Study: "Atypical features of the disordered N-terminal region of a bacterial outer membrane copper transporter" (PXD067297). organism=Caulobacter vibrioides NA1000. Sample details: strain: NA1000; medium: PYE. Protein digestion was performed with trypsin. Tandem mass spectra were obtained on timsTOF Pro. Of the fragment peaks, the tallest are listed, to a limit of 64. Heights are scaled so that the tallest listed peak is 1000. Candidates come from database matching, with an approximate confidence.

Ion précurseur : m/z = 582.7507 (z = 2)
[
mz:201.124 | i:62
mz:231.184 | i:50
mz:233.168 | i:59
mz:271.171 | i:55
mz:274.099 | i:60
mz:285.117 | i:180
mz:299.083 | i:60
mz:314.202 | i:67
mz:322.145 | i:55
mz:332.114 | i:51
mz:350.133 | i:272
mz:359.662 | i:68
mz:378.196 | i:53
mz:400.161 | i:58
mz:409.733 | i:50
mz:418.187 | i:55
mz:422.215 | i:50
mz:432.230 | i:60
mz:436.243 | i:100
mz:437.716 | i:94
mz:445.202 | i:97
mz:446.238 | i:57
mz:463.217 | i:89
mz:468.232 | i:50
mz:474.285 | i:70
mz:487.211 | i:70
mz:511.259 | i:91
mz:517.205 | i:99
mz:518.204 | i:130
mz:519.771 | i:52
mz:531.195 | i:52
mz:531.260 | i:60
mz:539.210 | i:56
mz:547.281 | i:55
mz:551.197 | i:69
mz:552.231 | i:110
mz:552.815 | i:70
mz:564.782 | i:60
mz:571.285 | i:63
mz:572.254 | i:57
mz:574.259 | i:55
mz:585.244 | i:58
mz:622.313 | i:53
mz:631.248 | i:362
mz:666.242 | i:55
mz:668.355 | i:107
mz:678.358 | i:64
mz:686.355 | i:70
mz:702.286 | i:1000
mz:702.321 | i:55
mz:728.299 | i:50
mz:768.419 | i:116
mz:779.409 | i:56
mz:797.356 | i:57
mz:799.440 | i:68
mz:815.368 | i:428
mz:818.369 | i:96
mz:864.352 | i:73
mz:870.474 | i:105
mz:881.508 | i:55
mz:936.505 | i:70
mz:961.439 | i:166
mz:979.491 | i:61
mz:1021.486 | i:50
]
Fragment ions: 285.12 [y2 +HE]; 517.21 [y4 +MT]; 631.25 [y5 +N]; 702.29 [y6 +A]; 815.37 [y7 +L]; 350.13 [b3 +SDF]; 463.22 [b4 +L]; 797.36 [y7-H2O]; 445.20 [b4-H2O]; 446.24 [internal-FLAN]
Rank 1: SDFLANMTHE
Probability correct: 99%
Chemical formula: C49H73N13O18S; Calculated mass: 1163.4917 Da; Precursor error: -4.2 ppm; Bond coverage: 5 of 9; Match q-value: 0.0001; From protein: histidine kinase (CCNA_02587, A0A0H3CAX2); Species: Caulobacter vibrioides; Precursor neutral mass: 1163.487 Da; Cleavage: one end was not made by the enzyme; Residues the ladder does not order: S1-F3, M7-T8, H9-E10